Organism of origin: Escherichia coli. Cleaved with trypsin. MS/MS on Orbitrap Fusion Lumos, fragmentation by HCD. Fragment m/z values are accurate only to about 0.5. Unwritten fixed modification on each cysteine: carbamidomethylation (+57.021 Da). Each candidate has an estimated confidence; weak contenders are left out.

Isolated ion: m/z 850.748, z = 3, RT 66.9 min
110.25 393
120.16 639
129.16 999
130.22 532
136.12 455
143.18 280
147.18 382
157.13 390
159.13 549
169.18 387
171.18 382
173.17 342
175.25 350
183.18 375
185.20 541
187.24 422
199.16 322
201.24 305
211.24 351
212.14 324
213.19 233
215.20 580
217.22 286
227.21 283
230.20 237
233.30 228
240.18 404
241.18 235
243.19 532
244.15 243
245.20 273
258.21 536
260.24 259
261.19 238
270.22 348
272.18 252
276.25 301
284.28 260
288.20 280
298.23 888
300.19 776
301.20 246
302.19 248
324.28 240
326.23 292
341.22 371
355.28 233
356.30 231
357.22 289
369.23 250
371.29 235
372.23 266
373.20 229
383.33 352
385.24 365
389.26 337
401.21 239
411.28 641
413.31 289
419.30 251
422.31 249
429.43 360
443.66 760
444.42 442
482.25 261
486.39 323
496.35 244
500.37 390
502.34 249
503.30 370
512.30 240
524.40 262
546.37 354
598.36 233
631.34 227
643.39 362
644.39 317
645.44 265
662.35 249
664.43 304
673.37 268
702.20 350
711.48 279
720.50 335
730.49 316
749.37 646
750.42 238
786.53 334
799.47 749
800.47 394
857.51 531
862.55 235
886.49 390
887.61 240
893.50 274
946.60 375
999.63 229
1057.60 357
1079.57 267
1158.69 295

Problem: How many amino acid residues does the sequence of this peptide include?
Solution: Number of residues: 21.

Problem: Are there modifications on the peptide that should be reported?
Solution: Modifications to report: none.

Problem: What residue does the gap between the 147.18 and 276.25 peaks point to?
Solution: The spacing of 129.07 matches glutamate (E), whose residue mass is 129.04.

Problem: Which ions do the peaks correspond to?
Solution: y1 +K = 147.18, y2 +E = 276.25, y3 +I = 389.26, y4 +L = 502.34, y5 +E = 631.34, y7 +PA = 799.47, y8 +F = 946.60, b6 = 749.37, b7 +H = 886.49, b8 +I = 999.63, b8 2+ = 500.37, b11 2+ +MQS = 673.37, y1-H2O = 129.16, y3-H2O = 371.29, y3-NH3 = 372.23, b2-NH3 = 272.18, Imm-H = 110.25, Imm-F = 120.16, b6 M+1 = 750.42, y7 M+1 = 800.47, b7 M+1 = 887.61

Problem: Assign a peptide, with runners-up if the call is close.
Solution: KCSMIEHIMQSMQFPAELIEK (very high)

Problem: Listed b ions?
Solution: b6, b7, b8 and b11.

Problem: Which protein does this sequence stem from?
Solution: Negative modulator of initiation of replication (seqA, P0AFY8), residues 156 to 176.

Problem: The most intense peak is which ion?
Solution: The m/z 129.16 peak is y1-H2O, meaning the last residue (K), charge 1+ after loss of water.

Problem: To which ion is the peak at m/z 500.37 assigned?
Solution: m/z 500.37: b8 2+, the first 8 residues (KCSMIEHI), charge 2+.